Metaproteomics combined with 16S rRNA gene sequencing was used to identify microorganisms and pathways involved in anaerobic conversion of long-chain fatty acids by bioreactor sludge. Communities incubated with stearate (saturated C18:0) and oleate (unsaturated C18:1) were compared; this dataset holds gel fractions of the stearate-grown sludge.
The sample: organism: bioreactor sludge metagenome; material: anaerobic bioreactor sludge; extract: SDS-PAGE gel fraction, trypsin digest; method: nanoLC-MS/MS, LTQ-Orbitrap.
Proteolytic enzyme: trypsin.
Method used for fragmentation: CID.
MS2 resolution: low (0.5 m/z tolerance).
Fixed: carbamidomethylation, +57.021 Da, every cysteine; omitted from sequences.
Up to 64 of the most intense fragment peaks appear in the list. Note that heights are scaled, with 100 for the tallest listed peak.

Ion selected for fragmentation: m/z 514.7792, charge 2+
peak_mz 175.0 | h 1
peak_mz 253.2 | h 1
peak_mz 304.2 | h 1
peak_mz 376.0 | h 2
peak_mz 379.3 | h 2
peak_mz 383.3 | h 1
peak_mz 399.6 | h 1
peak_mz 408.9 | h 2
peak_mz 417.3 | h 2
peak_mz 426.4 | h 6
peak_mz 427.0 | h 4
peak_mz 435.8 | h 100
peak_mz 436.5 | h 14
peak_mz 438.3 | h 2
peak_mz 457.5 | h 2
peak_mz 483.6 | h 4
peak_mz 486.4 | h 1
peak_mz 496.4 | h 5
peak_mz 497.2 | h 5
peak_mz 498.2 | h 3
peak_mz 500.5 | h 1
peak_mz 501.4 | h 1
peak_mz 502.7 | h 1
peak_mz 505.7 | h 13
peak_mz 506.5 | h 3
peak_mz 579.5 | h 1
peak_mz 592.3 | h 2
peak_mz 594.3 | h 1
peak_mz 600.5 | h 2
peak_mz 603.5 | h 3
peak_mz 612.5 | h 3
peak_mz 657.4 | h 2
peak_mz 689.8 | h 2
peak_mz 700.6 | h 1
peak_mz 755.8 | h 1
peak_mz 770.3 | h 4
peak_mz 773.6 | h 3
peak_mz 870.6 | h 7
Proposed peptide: ASPGLWIER, secure, 99%
Modifications: none; Molecular formula: C47H73N13O13; Share of listed intensity explained: 67%; Precursor neutral mass: 1027.544 Da; Residues the ladder does not order: A1-S2, G4-L5, I7-R9
Marked peaks: y3 417.3, b5 426.4, y7-H2O(2+) 427.0, y7(2+) 435.8, prec-H2O(2+) 505.7, y4 603.5, b6 612.5, y6 773.6, y7 870.6